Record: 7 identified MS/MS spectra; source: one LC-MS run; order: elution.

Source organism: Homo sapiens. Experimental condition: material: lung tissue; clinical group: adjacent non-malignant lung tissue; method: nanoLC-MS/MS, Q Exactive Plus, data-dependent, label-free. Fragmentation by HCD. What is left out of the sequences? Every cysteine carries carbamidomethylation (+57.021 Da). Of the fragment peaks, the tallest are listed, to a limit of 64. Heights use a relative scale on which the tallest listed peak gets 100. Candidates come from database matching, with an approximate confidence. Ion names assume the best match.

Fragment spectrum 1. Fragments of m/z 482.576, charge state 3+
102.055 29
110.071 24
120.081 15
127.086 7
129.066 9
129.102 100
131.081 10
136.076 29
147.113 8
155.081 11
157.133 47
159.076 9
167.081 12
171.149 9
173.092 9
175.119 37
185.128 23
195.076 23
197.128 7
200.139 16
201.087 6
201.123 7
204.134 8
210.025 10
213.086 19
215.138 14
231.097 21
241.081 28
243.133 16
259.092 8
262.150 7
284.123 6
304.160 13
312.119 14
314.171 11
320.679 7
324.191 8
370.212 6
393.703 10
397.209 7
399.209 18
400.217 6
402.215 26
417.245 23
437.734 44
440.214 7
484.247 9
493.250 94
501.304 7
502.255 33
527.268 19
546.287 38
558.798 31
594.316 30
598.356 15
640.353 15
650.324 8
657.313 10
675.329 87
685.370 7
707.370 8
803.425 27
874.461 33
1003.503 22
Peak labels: 175.119 y1 | 304.160 y2 | 417.245 y3 | 546.287 y4 | 675.329 y5 | 803.425 y6 | 402.215 y6^2 | 874.461 y7 | 437.734 y7^2 | 1003.503 y8 | 502.255 y8^2 | 558.798 y9^2 | 594.316 y10^2 | 259.092 b2 | 400.217 y3-NH3 | 657.313 y5-H2O | 393.703 y6-NH3^2 | 493.250 y8-H2O^2 | 650.324 y11-NH3^2 | 241.081 b2-H2O | 312.119 b3-H2O | 102.055 a1 | 231.097 a2 | 157.133 internal AL-CO | 173.092 internal EA-CO | 185.128 internal AL | 200.139 internal AK | 201.087 internal EA | 215.138 internal LE-CO | 243.133 internal LE | 314.171 internal EAL
ID: EEALEAKEELER
ID confidence: confident
Lower-ranked matches: none in contention
Order not shown by the fragments: none

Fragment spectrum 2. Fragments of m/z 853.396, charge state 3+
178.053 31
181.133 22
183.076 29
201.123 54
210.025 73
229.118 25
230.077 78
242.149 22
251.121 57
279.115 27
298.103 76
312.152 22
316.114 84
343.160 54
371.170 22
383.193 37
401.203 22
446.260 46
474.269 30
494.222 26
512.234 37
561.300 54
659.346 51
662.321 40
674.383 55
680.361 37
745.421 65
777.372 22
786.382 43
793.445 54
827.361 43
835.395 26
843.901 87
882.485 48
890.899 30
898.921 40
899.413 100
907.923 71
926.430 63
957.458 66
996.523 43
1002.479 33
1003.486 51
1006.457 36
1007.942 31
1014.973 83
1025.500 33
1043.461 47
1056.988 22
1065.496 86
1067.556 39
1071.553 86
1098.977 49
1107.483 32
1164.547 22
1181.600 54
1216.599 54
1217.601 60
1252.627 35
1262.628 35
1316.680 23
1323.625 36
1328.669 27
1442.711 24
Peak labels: 474.269 y4 | 561.300 y5 | 674.383 y6 | 745.421 y7 | 882.485 y8 | 996.523 y9 | 1067.556 y10 | 1181.600 y11 | 1328.669 y12 | 1442.711 y13 | 786.382 y14^2 | 843.901 y15^2 | 907.923 y16^2 | 957.458 y17^2 | 1014.973 y18^2 | 1065.496 y19^2 | 316.114 b3 | 777.372 y14-H2O^2 | 898.921 y16-H2O^2 | 899.413 y16-NH3^2 | 1006.457 y18-NH3^2 | 1056.988 y19-NH3^2 | 183.076 b2-H2O | 298.103 b3-H2O | 512.234 b5-H2O | 201.123 internal LS | 229.118 internal DL | 343.160 internal DVQ | 401.203 internal ADLT
ID: EADLTDVQDENFNANHALSGLER
ID confidence: confident
Lower-ranked matches: none in contention
Order not shown by the fragments: E1-D3, G20-R23

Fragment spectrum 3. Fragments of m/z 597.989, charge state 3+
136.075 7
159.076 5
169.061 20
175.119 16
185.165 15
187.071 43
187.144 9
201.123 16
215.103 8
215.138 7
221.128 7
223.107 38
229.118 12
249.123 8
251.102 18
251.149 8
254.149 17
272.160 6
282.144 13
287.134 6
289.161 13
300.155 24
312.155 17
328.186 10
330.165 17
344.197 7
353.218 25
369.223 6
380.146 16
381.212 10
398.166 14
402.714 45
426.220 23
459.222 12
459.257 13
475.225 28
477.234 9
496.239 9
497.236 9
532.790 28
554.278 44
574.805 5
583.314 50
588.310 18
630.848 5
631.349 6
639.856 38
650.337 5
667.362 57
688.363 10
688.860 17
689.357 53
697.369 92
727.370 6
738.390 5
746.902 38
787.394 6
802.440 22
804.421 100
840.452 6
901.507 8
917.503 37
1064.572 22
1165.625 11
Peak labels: 175.119 y1 | 289.161 y2 | 426.220 y3 | 554.278 y4 | 667.362 y5 | 804.421 y6 | 402.714 y6^2 | 917.503 y7 | 459.257 y7^2 | 1064.572 y8 | 532.790 y8^2 | 1165.625 y9 | 583.314 y9^2 | 639.856 y10^2 | 697.369 y11^2 | 746.902 y12^2 | 187.071 b2 | 300.155 b3 | 650.337 y5-NH3 | 787.394 y6-NH3 | 574.805 y9-NH3^2 | 630.848 y10-H2O^2 | 688.363 y11-H2O^2 | 688.860 y11-NH3^2 | 738.390 y12-NH3^2 | 169.061 b2-H2O | 282.144 b3-H2O | 381.212 b4-H2O | 496.239 b5-H2O | 159.076 a2 | 272.160 a3 | 187.144 internal LT-CO | 201.123 internal N[+0.9840]L-CO | 215.103 internal VN[+0.9840] | 215.138 internal LT | 221.128 internal TF-CO | 229.118 internal N[+0.9840]L | 249.123 internal TF | 251.149 internal IH | 312.155 internal N[+0.9840]LT-H2O | 328.186 internal LVN[+0.9840] | 330.165 internal N[+0.9840]LT | 477.234 internal N[+0.9840]LTF | 631.349 y10-H2O^2+i
ID: EGLVN[+0.9840]LTFIHLQHNR
ID confidence: confident
Lower-ranked matches: none in contention
Order not shown by the fragments: E1-G2

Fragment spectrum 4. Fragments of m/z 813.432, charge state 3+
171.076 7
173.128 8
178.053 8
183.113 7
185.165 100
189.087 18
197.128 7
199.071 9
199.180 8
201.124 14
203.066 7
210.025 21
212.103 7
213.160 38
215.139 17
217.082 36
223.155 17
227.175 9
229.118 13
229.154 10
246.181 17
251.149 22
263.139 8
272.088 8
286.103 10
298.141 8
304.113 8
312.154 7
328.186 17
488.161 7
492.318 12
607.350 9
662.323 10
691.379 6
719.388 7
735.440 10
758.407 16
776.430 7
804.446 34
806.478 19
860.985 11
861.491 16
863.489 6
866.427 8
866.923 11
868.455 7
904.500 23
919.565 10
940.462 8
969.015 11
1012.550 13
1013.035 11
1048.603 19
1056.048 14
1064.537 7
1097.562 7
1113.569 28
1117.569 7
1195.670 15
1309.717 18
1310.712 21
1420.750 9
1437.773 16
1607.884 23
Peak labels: 246.181 y2 | 173.128 y3^2 | 492.318 y4 | 607.350 y5 | 735.440 y6 | 806.478 y7 | 919.565 y8 | 1048.603 y9 | 1195.670 y10 | 1309.717 y11 | 1437.773 y12 | 719.388 y12^2 | 1607.884 y14 | 804.446 y14^2 | 860.985 y15^2 | 904.500 y16^2 | 969.015 y17^2 | 1056.048 y19^2 | 1113.569 y20^2 | 213.160 b2 | 328.186 b3 | 229.154 y2-NH3 | 1420.750 y12-NH3 | 185.165 a2 | 183.113 internal SI-H2O | 189.087 internal SE-CO | 199.071 internal SE-H2O | 201.124 internal SI | 203.066 internal DS | 217.082 internal SE | 229.118 internal LD | 286.103 internal SSE-H2O | 304.113 internal SSE | 861.491 y15^2+i | 1310.712 y11+i
ID: VLDSSESIGLQNFEIAKDFVVK
ID confidence: confident
Lower-ranked matches: none in contention
Order not shown by the fragments: V1-L2, G9-L10, V21-K22

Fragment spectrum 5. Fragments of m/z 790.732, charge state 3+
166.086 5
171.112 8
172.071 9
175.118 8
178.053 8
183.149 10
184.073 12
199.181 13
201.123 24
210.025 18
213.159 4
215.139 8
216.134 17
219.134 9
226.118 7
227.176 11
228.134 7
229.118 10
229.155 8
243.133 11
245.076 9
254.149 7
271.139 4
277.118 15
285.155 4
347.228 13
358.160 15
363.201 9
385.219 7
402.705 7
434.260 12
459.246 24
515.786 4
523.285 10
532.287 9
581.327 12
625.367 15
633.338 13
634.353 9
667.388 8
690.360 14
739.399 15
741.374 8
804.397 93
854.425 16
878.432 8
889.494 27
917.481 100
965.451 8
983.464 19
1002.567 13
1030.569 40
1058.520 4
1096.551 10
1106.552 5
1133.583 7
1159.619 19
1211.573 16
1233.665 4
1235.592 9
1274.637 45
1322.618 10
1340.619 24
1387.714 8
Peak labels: 219.134 y2 | 347.228 y3 | 434.260 y4 | 581.327 y5 | 739.399 y7 | 854.425 y8 | 983.464 y9 | 1096.551 y10 | 1211.573 y11 | 1340.619 y12 | 385.219 b3 | 532.287 b4 | 633.338 b5 | 690.360 b6 | 804.397 b7 | 402.705 b7^2 | 917.481 b8 | 459.246 b8^2 | 1030.569 b9 | 515.786 b9^2 | 1159.619 b10 | 1274.637 b11 | 1387.714 b12 | 201.123 y2-H2O | 965.451 y9-H2O | 1322.618 y12-H2O | 1002.567 a9 | 172.071 internal GN | 199.181 internal LI-CO | 215.139 internal IE-CO | 216.134 internal SK | 227.176 internal LI | 228.134 internal NL | 229.118 internal LD | 243.133 internal IE | 245.076 internal ED | 285.155 internal GNL | 358.160 internal IED | 363.201 internal FSK
ID: RLDFTGNLIEDIEDGTFSKLS
ID confidence: confident
Lower-ranked matches: none in contention
Order not shown by the fragments: R1-D3, G15-T16, L20-S21

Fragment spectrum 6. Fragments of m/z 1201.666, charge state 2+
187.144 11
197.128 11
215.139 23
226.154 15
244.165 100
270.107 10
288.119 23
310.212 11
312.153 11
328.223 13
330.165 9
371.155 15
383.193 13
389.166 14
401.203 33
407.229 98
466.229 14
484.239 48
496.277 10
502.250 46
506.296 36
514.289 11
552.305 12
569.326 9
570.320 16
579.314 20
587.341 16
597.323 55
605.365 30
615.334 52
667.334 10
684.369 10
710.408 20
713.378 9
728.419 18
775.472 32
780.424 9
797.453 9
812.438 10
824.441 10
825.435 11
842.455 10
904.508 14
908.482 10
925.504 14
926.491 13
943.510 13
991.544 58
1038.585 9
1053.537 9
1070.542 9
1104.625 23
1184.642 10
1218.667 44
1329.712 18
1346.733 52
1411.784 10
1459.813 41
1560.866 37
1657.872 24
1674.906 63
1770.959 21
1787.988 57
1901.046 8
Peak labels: 244.165 y2 | 407.229 y3 | 506.296 y4 | 605.365 y5 | 775.472 y7 | 904.508 y8 | 991.544 y9 | 1104.625 y10 | 1218.667 y11 | 1346.733 y12 | 1459.813 y13 | 1560.866 y14 | 1674.906 y15 | 1787.988 y16 | 215.139 b2 | 401.203 b4 | 502.250 b5 | 615.334 b6 | 728.419 b7 | 842.455 b8 | 943.510 b9 | 1184.642 b11 | 1411.784 b13 | 226.154 y2-H2O | 1329.712 y12-NH3 | 1657.872 y15-NH3 | 1770.959 y16-NH3 | 197.128 b2-H2O | 383.193 b4-H2O | 484.239 b5-H2O | 597.323 b6-H2O | 710.408 b7-H2O | 825.435 b8-NH3 | 925.504 b9-H2O | 926.491 b9-NH3 | 1038.585 b10-H2O | 187.144 a2 | 587.341 a6 | 270.107 internal TAD-H2O | 288.119 internal TAD | 310.212 internal TIL-H2O | 312.153 internal DTI-H2O | 328.223 internal TIL | 330.165 internal DTI | 389.166 internal TADT
ID: LTADTILNTLQNISEGLVVYPK
ID confidence: confident
Lower-ranked matches: none in contention
Order not shown by the fragments: L1-T2, A3-D4, G16-L17, P21-K22

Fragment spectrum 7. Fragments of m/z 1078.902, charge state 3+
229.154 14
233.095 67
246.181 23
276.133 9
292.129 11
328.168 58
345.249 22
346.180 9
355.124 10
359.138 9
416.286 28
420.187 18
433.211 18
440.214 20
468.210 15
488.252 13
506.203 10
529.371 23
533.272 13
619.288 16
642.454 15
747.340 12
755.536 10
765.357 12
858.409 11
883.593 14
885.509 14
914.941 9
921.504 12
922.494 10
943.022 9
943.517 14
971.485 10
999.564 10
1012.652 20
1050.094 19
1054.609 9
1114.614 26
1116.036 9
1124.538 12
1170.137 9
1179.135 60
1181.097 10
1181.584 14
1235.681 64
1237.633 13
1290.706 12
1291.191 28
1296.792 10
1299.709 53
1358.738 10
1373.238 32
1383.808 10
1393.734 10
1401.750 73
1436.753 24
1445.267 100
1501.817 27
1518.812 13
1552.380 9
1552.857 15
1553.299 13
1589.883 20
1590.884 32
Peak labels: 246.181 y2 | 345.249 y3 | 416.286 y4 | 529.371 y5 | 642.454 y6 | 755.536 y7 | 883.593 y8 | 1012.652 y9 | 1296.792 y12 | 1383.808 y13 | 885.509 y16^2 | 943.022 y17^2 | 999.564 y18^2 | 1050.094 y19^2 | 1114.614 y20^2 | 1179.135 y21^2 | 1235.681 y22^2 | 1299.709 y23^2 | 1373.238 y24^2 | 1401.750 y25^2 | 1445.267 y26^2 | 1501.817 y27^2 | 233.095 b2 | 346.180 b3 | 433.211 b4 | 765.357 b7 | 229.154 y2-NH3 | 1170.137 y21-H2O^2 | 1290.706 y23-H2O^2 | 1291.191 y23-NH3^2 | 1436.753 y26-NH3^2 | 328.168 b3-H2O | 619.288 b6-H2O | 747.340 b7-H2O | 276.133 internal FQ | 292.129 internal SGF | 420.187 internal SGFQ | 943.517 y17^2+i
ID: MTISGFQIEETIDRETSGNLEQLLLAVVK
ID confidence: confident
Lower-ranked matches: none in contention
Order not shown by the fragments: M1-T2, R14-T16, G18-L20, V28-K29